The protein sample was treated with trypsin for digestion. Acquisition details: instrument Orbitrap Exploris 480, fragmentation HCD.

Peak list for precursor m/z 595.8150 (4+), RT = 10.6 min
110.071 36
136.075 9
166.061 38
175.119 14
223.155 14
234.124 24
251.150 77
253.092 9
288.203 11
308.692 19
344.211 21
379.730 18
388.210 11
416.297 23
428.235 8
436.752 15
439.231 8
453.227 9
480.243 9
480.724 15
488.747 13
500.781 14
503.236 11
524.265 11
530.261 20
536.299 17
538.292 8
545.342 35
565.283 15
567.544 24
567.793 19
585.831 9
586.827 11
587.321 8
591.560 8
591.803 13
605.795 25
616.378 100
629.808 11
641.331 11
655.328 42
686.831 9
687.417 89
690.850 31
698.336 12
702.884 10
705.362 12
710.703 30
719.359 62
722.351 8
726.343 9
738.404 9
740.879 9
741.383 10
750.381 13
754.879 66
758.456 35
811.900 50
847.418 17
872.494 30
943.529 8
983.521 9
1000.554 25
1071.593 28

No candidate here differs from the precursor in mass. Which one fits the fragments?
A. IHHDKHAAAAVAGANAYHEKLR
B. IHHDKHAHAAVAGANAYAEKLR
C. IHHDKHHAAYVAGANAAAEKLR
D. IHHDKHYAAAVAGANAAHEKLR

C, namely IHHDKHHAAYVAGANAAAEKLR. Match counts for b and y ions: 9 for A, 14 for B, 36 for C and 9 for D.

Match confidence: very high
Annotation:
175.119  y1
288.203  y2
416.297  y3
545.342  y4
616.378  y5
308.692  y5^2+
687.417  y6
344.211  y6^2+
758.456  y7
379.730  y7^2+
872.494  y8
436.752  y8^2+
943.529  y9
1000.554  y10
500.781  y10^2+
1071.593  y11
536.299  y11^2+
585.831  y12^2+
702.884  y14^2+
738.404  y15^2+
538.292  y16^3+
710.703  y20^3+
567.544  y21^4+
251.150  b2
388.210  b3
503.236  b4
453.227  b7^2+
488.747  b8^2+
524.265  b9^2+
605.795  b10^2+
655.328  b11^2+
690.850  b12^2+
719.359  b13^2+
754.879  b14^2+
811.900  b15^2+
847.418  b16^2+
565.283  b16^3+
428.235  y8-17^2+
983.521  y10-17
750.381  b6-18
223.155  a2
591.560  precursor-17^4+
253.092  int. HD
110.071  H immonium
136.075  Y immonium
567.793  y21^4+ M+1